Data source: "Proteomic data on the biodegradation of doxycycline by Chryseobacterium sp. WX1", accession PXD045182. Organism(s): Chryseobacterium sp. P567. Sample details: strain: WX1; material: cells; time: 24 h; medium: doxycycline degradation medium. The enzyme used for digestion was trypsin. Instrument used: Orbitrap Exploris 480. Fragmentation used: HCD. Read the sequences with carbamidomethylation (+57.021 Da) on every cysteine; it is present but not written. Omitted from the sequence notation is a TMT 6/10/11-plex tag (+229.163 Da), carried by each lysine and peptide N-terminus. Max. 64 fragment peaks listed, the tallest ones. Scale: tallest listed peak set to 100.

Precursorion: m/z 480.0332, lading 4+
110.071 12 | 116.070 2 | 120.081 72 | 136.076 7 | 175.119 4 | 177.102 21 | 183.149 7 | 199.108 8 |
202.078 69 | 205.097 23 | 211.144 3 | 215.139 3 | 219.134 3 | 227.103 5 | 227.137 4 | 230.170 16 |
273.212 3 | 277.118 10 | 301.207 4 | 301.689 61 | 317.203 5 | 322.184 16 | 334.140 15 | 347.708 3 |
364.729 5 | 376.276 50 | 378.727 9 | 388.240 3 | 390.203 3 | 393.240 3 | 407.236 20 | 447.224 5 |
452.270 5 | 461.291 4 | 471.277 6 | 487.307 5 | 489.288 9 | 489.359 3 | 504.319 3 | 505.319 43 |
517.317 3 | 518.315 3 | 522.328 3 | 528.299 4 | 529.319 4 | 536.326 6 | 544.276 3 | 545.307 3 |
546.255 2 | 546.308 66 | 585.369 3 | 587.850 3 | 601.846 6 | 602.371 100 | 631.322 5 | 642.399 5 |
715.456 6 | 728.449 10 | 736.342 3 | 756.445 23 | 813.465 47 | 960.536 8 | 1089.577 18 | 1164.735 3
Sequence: ASTGPIGFELLPEK (prob. 99%)
Calculated monoisotopic mass: 1916.1025 Da
Mass error: +0.6 ppm
Precursor neutral mass: 1916.104 Da
Fragment assignments: 602.371 is y3, 120.081 is immonium F, 546.308 is b4, 301.689 is y3 2+, 376.276 is y1, 813.465 is b7, 505.319 is y2, 205.097 is internal-GF, 756.445 is b6, 177.102 is internal-GF-CO, 1089.577 is b9, 230.170 is intact tag, 334.140 is internal-GFE, 728.449 is a6, 277.118 is internal-FE, 489.288 is b3, 199.108 is internal-PE-CO, 960.536 is b8, 183.149 is internal-PI-CO, 471.277 is b3-H2O, 715.456 is y4, 227.103 is internal-PE, 447.224 is internal-IGFE, 487.307 is y2-H2O, 301.207 is b1, 461.291 is a3, 528.299 is b4-H2O, 544.276 is internal-PIGFE, 388.240 is b2, 211.144 is internal-PI, 518.315 is a4, 390.203 is internal-FEL, 273.212 is a1